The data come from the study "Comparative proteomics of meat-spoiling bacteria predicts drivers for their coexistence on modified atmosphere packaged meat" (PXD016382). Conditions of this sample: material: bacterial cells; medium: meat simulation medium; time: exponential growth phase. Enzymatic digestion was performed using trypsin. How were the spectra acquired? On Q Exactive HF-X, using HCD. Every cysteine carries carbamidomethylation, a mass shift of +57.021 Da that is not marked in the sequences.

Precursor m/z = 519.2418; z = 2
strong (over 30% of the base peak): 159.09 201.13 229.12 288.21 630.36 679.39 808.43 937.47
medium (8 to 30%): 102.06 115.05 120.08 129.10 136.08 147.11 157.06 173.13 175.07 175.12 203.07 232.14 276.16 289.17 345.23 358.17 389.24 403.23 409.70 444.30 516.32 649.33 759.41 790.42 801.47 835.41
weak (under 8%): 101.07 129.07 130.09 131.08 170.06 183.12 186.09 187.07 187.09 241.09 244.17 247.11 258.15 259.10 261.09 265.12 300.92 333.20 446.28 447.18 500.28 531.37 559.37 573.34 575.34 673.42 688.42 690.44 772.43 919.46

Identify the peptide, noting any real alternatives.
SDWMEIEK - almost certain

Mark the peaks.
mz,ion
147.11,y1 +K
276.16,y2 +E
389.24,y3 +I
649.33,y5 +ME
835.41,y6 +W
203.07,b2 +SD
129.10,y1-H2O
130.09,y1-NH3
258.15,y2-H2O
500.28,y4-H2O
409.70,y6-NH3^2+
175.07,a2
102.06,imm(E)
159.09,imm(W)
Apparently also in the isolation window: VEEYLDLR, 2+, precursor 518.78. Ions: y1 175.12, b2 229.12, y2 288.21, b3 358.17, y3 403.23, y4 516.32, y5 679.39, y6 808.43, y7 937.47